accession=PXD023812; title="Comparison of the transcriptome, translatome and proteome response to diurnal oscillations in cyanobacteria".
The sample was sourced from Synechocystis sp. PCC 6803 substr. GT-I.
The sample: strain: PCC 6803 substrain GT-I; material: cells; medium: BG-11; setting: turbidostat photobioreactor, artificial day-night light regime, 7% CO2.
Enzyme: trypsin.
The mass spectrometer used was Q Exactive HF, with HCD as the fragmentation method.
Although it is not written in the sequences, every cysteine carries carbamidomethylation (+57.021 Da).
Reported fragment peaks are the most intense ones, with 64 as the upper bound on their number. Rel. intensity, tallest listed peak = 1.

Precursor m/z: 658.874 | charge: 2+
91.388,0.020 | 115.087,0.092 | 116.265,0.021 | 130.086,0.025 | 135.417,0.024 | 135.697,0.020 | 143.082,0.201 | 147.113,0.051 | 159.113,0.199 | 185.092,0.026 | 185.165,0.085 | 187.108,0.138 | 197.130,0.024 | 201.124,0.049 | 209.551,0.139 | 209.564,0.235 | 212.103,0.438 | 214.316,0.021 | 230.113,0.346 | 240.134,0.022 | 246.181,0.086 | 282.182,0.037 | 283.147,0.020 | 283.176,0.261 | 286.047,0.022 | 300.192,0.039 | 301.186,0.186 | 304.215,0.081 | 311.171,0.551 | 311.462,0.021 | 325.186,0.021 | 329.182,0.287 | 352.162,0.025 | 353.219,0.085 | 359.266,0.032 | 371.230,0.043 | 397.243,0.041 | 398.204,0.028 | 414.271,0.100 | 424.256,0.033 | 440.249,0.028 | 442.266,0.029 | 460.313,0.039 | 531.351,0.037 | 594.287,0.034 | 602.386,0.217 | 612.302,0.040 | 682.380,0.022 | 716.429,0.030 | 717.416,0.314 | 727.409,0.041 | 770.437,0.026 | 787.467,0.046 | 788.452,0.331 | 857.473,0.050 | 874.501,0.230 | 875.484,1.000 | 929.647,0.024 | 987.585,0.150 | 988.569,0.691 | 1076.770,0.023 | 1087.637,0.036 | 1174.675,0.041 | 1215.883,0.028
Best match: AASVISAN[Deamidated]AATIVK
Assignment confidence: confident, 98%
PTMs: deamidation on N8
Chemical formula: C57H101N15O20
Monoisotopic mass: 1315.7347 Da
Share of listed intensity explained: 75%
Protein: Allophycocyanin beta chain (apcB, Q01952)
Position in protein: 40-53
Taxon: Synechocystis sp.
Observed mass: 1315.733 Da
Residues whose order the peaks leave open: none
Fragment assignments:
y1 +K: 147.11
y2 +V: 246.18
y3 +I: 359.27
y4 +T: 460.31
y5 +A: 531.35
y6 +A: 602.39
y7 +N[Deamidated]: 717.42
y8 +A: 788.45
y9 +S: 875.48
y10 +I: 988.57
y11 +V: 1087.64
y12 +S: 1174.68
b2 +AA: 143.08
b3 +S: 230.11
b4 +V: 329.18
b5 +I: 442.27
y1-NH3: 130.09
y8-H2O: 770.44
y9-H2O: 857.47
b3-H2O: 212.10
b4-H2O: 311.17
b5-H2O: 424.26
a2: 115.09
a4: 301.19
a5: 414.27
int(SV-CO): 159.11
int(SV): 187.11
int(IS): 201.12
int(SVI-H2O): 282.18
int(SVI): 300.19
int(ASVI): 371.23